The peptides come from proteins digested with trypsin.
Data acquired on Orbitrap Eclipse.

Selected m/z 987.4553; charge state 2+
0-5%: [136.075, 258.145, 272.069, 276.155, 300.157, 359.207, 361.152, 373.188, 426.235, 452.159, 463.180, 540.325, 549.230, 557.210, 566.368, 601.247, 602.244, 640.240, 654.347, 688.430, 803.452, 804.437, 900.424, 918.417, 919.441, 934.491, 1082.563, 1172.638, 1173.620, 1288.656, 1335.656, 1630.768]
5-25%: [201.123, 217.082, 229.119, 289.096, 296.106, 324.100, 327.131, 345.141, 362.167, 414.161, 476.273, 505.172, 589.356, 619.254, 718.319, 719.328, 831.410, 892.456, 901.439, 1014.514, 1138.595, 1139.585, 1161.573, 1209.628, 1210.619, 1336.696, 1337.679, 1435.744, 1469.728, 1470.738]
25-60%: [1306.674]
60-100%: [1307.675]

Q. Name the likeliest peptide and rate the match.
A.
#1 TDQC(cam)YPAGFMDVISIEK, probability 99%

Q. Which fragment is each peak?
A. 1306.674 -> y12 | 345.141 -> b3 | 505.172 -> b4 | 476.273 -> y4 | 619.254 -> internal PAGFMD | 589.356 -> y5 | 1138.595 -> y10 | 1209.628 -> y11 | 1469.728 -> y13 | 217.082 -> b2 | 327.131 -> b3-H2O | 803.452 -> y7 | 452.159 -> internal QC(cam)Y | 136.075 -> immonium Y | 258.145 -> y2-H2O | 373.188 -> internal PAGF | 1288.656 -> y12-H2O | 688.430 -> y6 | 934.491 -> y8 | 276.155 -> y2

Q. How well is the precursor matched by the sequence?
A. The calculated m/z is 987.4528, so the error is +2.5 ppm.

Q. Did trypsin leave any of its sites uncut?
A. Count: 0.